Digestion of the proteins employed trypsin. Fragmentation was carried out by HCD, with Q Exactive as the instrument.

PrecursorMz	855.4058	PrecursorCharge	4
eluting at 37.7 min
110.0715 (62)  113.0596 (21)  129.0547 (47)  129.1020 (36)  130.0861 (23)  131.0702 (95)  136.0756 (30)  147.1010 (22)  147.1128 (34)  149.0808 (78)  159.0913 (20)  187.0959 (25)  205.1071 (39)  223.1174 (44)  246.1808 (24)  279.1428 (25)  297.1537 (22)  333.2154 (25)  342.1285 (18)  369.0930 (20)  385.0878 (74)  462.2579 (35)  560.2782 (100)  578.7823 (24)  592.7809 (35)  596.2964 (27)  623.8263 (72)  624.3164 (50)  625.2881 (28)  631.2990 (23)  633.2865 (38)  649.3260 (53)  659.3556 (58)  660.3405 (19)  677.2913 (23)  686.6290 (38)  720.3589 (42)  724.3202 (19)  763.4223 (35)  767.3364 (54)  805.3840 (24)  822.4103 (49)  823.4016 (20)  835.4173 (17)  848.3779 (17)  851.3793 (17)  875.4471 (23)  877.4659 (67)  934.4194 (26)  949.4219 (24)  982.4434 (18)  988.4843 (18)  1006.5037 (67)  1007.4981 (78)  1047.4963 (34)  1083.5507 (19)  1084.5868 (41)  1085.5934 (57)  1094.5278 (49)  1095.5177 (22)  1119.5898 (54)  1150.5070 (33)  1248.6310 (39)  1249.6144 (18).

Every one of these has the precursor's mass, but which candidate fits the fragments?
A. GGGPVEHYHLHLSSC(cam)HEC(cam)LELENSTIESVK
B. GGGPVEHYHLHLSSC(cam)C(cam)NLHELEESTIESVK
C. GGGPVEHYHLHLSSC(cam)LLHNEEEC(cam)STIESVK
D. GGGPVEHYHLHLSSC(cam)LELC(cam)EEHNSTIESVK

A, i.e. GGGPVEHYHLHLSSC(cam)HEC(cam)LELENSTIESVK. b and y ions matched: 19 for A, 9 for B, 9 for C and 11 for D.

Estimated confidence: 90%
Peak labels:
  147.1128 y1
  246.1808 y2
  333.2154 y3
  462.2579 y4
  763.4223 y7
  877.4659 y8
  1006.5037 y9
  1119.5898 y10
  1248.6310 y11
  934.4194 b9
  1047.4963 b10
  592.7809 b11++
  649.3260 b12++
  949.4219 b17++
  633.2865 b17+++
  686.6290 b18+++
  724.3202 b19+++
  1150.5070 b20++
  767.3364 b20+++
  129.1020 y1-H2O
  130.0861 y1-NH3
  223.1174 y4-NH3++
  659.3556 y6-NH3
  988.4843 y9-H2O
  110.0715 Imm-H
  136.0756 Imm-Y
  1007.4981 y9 iso1